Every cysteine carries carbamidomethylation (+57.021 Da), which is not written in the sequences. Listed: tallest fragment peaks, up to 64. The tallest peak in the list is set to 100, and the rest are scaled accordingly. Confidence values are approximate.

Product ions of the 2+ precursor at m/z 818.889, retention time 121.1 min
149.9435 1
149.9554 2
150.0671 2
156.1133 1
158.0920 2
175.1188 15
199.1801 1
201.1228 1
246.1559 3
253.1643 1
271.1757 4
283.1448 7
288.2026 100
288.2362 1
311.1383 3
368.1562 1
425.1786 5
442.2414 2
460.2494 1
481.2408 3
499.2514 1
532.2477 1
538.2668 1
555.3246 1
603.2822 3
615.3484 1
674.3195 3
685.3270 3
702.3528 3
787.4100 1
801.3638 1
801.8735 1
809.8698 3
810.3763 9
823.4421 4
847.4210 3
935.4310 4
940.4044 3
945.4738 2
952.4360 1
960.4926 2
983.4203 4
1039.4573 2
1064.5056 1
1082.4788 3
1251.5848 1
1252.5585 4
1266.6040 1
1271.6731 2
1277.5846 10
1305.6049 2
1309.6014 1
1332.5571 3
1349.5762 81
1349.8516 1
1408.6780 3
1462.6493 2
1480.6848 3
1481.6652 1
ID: FYNLVFENQGDLR, carrying a sodium ion in place of a proton (+21.982 Da) at an undetermined site
Reliability: 90%
Measured neutral mass: 1635.763 Da
Peak identities: 158.0920 = y1-NH3, 175.1188 = y1, 271.1757 = y2-NH3, 283.1448 = a2, 288.2026 = y2, 311.1383 = b2, 425.1786 = b3, 442.2414 = y4-H2O, 460.2494 = y4, 538.2668 = b4, 685.3270 = y6-NH3, 702.3528 = y6, 810.3763 = precursor-NH3++, 935.4310 = b7, 983.4203 = y8-NH3, 1082.4788 = y9-NH3, 1309.6014 = y11-NH3, 1332.5571 = b11-NH3, 1349.5762 = b11, 1462.6493 = b12

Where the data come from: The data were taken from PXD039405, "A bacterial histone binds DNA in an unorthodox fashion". Conditions of this sample: organism: Bdellovibrio bacteriovorus; material: cells; extract: whole cell extract; method: Q Exactive, HCD, 120 min gradient. For digestion, trypsin was used. Fragmentation: HCD.